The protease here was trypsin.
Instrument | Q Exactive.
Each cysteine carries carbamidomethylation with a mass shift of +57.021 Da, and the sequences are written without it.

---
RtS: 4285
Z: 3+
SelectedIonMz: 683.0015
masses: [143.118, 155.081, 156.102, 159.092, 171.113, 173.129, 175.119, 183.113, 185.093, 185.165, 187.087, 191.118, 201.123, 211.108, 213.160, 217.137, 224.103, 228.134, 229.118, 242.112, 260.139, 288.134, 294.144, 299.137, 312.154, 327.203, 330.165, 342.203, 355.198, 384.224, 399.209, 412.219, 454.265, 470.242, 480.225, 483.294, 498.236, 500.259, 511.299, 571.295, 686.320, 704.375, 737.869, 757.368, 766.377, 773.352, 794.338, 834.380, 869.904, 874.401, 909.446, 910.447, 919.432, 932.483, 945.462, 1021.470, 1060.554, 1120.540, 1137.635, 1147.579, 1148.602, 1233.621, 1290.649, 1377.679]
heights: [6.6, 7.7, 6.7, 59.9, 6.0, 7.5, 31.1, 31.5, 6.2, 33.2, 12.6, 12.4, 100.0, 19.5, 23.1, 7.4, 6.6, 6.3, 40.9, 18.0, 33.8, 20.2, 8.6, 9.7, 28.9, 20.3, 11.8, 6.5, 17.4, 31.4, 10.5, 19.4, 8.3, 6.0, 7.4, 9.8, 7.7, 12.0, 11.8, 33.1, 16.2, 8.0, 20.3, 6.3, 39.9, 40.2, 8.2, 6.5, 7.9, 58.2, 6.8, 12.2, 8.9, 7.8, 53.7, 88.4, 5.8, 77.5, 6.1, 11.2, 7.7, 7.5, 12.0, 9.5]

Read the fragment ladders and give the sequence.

Precursor m/z 683.0015, charge 3+, neutral mass 2045.983 Da.

Reading from the C-terminal end, the y series starts at water plus a proton (19.018):
y1 175.119: +156.101 = R
y3 399.209: +224.090 = a gap consistent with H + S
y4 500.259: +101.050 = T
y5 571.295: +71.036 = A
y6 686.320: +115.025 = D
y7 773.352: +87.032 = S
y8 874.401: +101.049 = T
y9 1021.470: +147.069 = F
y10 1120.540: +99.070 = V
y11 1233.621: +113.081 = L/I
y12 1290.649: +57.028 = G
y13 1377.679: +87.030 = S
The gap from the last y ion to the whole peptide (MH+) is 669.31, which corresponds to an unresolved gap

Starting from a proton (1.007), the b series reads from the N-terminus:
b2 229.118: +228.111 = a gap consistent with D + L/I, or E + V, or M + P
b3 330.165: +101.047 = T

b 330.165 plus y 1377.679 differs from the neutral mass plus two protons by 340.15 = an unresolved gap

Result: [228.111 Da]T[340.15 Da]SGLVFTSDAT[224.090 Da]R, incomplete where a mass is shown. Leu and Ile weigh the same, so both are written L.

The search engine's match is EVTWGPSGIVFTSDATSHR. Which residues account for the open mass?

The gap of 228.111 is EV, calculated 228.111.
The gap of 340.15 is WGP, calculated 340.154.
The gap of 224.090 is SH, calculated 224.091.
Peptide mass: 2045.981 Da (calculated).

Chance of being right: 99%
Labelled peaks: 143.118 -> GI-28 internal | 155.081 -> GP internal | 159.092 -> immonium W | 171.113 -> GI internal | 175.119 -> y1 | 185.093 -> PS internal | 185.165 -> IV-28 internal | 201.123 -> a2 | 211.108 -> b2-18 | 213.160 -> IV internal | 224.103 -> GPS-18 internal | 229.118 -> b2 | 242.112 -> GPS internal | 260.139 -> TW-28 internal | 288.134 -> TW internal | 299.137 -> GPSG internal | 312.154 -> b3-18 | 330.165 -> b3 | 355.198 -> PSGI internal | 399.209 -> y3 | 454.265 -> PSGIV internal | 498.236 -> b4-18 | 500.259 -> y4 | 571.295 -> y5 | 686.320 -> y6 | 737.869 -> y14(2+) | 757.368 -> y15-18(2+) | 766.377 -> y15(2+) | 773.352 -> y7 | 874.401 -> y8 | 909.446 -> b9-18 | 1021.470 -> y9 | 1120.540 -> y10 | 1233.621 -> y11 | 1290.649 -> y12 | 1377.679 -> y13